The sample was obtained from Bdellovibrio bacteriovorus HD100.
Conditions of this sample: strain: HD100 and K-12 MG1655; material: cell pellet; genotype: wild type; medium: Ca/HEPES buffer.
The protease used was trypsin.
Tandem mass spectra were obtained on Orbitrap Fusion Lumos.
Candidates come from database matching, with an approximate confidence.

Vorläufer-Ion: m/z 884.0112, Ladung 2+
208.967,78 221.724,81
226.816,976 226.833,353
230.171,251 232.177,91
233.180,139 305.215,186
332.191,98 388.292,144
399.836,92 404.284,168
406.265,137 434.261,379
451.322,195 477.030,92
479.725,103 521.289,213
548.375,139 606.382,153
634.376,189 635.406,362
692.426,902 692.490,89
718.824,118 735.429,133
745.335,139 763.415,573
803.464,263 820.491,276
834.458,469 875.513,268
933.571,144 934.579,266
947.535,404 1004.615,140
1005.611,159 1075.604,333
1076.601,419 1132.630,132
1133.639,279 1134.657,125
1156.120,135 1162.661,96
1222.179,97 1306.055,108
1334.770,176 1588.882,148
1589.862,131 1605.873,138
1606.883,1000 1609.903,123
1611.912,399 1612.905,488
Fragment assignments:
692.426 y4
763.415 b4
834.458 b5
1076.601 b7 iso1
947.535 b6
434.261 b1
635.406 y3
1075.604 b7
1133.639 y8
820.491 y5
875.513 p-NH3 2+
803.464 y5-NH3
521.289 b2
451.322 y1
634.376 b3
305.215 cleaved tag
1005.611 y7 iso1
606.382 a3
933.571 y6
1004.615 y7
406.265 a1
735.429 a4
1132.630 b8
Possible sequences:
#1 [TMTpro]-ESLEALQGPSK[TMTpro] (confidence 99%)
PTMs: a TMTpro tag on the N-terminus and a TMTpro tag on K11
Formula: C65[13C]14H133N15[15N]4O25
Calculated mass: 1766.0071 Da
Error: +0.4 ppm
Taxon: Bdellovibrio bacteriovorus
Measured neutral mass: 1766.008 Da